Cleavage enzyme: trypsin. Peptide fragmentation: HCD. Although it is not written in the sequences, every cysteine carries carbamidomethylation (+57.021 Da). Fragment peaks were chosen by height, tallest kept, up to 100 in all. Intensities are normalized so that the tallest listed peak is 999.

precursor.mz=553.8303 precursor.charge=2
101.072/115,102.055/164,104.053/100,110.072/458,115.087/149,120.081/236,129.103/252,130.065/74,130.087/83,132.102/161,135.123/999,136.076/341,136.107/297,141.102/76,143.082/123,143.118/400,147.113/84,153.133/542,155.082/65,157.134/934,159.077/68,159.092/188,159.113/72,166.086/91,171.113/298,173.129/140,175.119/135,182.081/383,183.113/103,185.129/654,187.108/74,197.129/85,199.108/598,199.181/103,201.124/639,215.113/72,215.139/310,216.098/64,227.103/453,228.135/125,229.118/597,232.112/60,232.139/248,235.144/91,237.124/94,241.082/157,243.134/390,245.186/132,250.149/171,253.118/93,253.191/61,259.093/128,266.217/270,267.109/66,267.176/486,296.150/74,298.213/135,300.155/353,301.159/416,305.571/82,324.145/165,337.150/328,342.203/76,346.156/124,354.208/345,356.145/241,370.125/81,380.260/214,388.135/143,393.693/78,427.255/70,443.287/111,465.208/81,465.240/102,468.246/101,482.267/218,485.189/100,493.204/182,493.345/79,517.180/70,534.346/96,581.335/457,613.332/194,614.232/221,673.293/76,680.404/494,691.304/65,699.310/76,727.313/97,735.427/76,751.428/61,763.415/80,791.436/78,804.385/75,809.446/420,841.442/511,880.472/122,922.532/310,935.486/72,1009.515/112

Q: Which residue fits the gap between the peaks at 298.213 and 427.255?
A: The gap is 129.042, which matches glutamate (E), residue mass 129.043.

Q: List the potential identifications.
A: ALLEVVQSGGK[Label:13C(6)]
Match confidence: 0.99
Not ruled out: none

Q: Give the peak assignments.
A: y1 = 153.133 | y3 = 267.176 | y4 = 354.208 | y5 = 482.267 | y6 = 581.335 | y7 = 680.404 | y8 = 809.446 | y9 = 922.532 | b2 = 185.129 | b3 = 298.213 | b4 = 427.255 | y1-H2O = 135.123 | y1-NH3 = 136.107 | y3-NH3 = 250.149 | y5-NH3 = 465.240 | y8-H2O = 791.436 | b9-NH3 = 880.472 | a2 = 157.134 | internal LEV = 342.203 | imm Q = 101.072 | imm E = 102.055

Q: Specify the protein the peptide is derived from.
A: Proteasome subunit alpha type-8 (Psma8, Q9CWH6), residues 196 to 206 (shared; other genes: 1).

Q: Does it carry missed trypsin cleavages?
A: Zero.

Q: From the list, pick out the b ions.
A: b2, b3 and b4.

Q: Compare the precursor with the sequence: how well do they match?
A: Against the calculated m/z of 553.8292, the error is +2.0 ppm.